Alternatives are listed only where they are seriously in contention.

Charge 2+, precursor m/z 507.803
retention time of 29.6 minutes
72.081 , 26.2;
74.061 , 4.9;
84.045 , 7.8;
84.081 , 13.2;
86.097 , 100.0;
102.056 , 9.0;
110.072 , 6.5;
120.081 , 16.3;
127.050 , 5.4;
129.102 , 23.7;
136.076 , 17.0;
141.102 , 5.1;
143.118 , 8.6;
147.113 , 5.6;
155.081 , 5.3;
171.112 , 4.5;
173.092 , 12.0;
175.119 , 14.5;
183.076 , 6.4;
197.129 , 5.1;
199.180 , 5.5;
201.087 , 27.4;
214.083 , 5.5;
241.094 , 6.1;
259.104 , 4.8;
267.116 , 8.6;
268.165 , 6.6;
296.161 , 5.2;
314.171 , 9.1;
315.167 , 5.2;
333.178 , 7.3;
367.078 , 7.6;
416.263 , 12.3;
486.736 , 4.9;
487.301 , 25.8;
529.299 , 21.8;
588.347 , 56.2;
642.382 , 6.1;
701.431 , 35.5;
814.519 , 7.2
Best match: EAILTAAAVR
How sure: 99%
Modified residues: none; Chemical formula: C44H79N13O14; Explained intensity: 67%; From protein: WD domain, G-beta repeat-containing protein (TGGT1_310310, S7W167); Position in protein: 532-541; Observed mass: 1013.591 Da; Order taken from the database: E1-A2, A7-V9
Matched peaks:
86.097 → imm(L/I)
588.347 → y6
701.431 → y7
201.087 → b2
72.081 → imm(V)
487.301 → y5
175.119 → y1
416.263 → y4
173.092 → a2
314.171 → b3
102.056 → a1
143.118 → internal AV-CO
84.045 → imm(E-H2O)
814.519 → y8
183.076 → b2-H2O
296.161 → b3-H2O
315.167 → internal TAAA
74.061 → imm(T)
171.112 → internal AV

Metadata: Source species: Toxoplasma gondii GT1. Recorded for this sample: material: tachyzoites. For digestion, trypsin was used. For these measurements the instrument was Q Exactive.